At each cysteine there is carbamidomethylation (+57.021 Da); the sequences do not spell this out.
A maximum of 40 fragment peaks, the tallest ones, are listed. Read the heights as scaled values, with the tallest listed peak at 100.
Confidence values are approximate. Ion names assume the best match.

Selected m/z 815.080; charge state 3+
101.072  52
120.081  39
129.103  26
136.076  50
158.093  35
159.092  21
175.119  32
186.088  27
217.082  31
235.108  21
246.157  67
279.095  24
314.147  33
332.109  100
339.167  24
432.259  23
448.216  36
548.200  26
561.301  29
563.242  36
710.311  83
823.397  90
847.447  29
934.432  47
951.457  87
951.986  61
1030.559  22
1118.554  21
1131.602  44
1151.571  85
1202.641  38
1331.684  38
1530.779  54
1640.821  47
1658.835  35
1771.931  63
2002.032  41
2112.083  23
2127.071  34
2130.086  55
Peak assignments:
| m/z | ion |
|---|---|
| 175.119 | y1 |
| 432.259 | y3 |
| 561.301 | y4 |
| 1030.559 | y8 |
| 1131.602 | y9 |
| 1202.641 | y10 |
| 1331.684 | y11 |
| 1530.779 | y13 |
| 1658.835 | y14 |
| 1771.931 | y15 |
| 951.986 | y16++ |
| 2002.032 | y17 |
| 2130.086 | y18 |
| 186.088 | b2 |
| 314.147 | b3 |
| 1640.821 | y14-H2O |
| 2112.083 | y18-H2O |
| 158.093 | a2 |
| 101.072 | Q immonium |
Suggested sequence: NAQQVMLQAQEATQQ[Deamidated]LVEKER
Estimated confidence: 50%
Also possible: NAQQVMLQAQEATQ[Deamidated]QLVEKER (confidence 45%)
Protein: Kinesin-like protein (Tb10.61.1750, Q388B7)
Location: 295-315
Organism: Trypanosoma brucei

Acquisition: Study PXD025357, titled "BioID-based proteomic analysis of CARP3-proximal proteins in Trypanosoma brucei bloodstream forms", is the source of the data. The sample was prepared from Trypanosoma brucei. Conditions of this sample: material: cells; time: bloodstream form. For digestion, trypsin was used. Run on Q Exactive. Fragment peaks have been charge-reduced to 1+ wherever their charge could be determined.